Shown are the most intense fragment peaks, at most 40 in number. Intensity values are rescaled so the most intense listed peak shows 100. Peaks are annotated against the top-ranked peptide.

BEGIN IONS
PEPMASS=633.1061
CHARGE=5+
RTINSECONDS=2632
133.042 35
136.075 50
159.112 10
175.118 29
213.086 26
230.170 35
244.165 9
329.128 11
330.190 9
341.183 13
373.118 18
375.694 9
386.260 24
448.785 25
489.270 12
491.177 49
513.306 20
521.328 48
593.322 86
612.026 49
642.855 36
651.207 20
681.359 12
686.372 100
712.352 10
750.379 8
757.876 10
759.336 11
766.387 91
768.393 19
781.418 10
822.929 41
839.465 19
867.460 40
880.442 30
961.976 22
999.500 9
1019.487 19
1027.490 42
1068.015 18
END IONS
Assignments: 175.12 is y1 | 448.79 is y6++ | 513.31 is y7++ | 593.32 is y8++ | 642.86 is y9++ | 686.37 is y10++ | 766.39 is y11++ | 822.93 is y12++ | 880.44 is y13++ | 961.98 is y14++ | 1019.49 is y15++ | 1068.02 is y16++ | 712.35 is y16+++ | 521.33 is b2 | 681.36 is b3 | 341.18 is b3++ | 768.39 is b4 | 867.46 is b5 | 1027.49 is b6 | 759.34 is b10++ | 757.88 is y11-NH3++ | 750.38 is b4-H2O | 375.69 is b4-H2O++ | 839.47 is a5 | 999.50 is a6 | 213.09 is PD internal | 373.12 is C(cam)PD internal | 491.18 is PDYD internal | 133.04 is C(cam) immonium | 136.08 is Y immonium | 230.17 is cleaved tag
Plausible peptides:
1) YK(tmt)C(cam)SVC(cam)PDYDLC(cam)SVC(cam)EGK(tmt)GLHR | 99%
Modified residues: a TMT 6/10/11-plex tag on K2, carbamidomethylation on C3, carbamidomethylation on C6, carbamidomethylation on C12, carbamidomethylation on C15 and a TMT 6/10/11-plex tag on K18
Calculated mass: 3160.4968 Da
Precursor mass error: -0.9 ppm
Protein: Sequestosome-1 (SQSTM1, Q13501)
Protein's organism: Homo sapiens
Measured neutral mass: 3160.494 Da
Order not fixed by the main ion series: Y1-K2, G17-H21

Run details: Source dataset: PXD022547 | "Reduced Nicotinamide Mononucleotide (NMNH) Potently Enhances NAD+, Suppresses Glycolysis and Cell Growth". This sample is of Homo sapiens origin. The sample: material: cultured cells. Peptides were produced with trypsin as the protease. Instrument and fragmentation method: Orbitrap Fusion Lumos, HCD.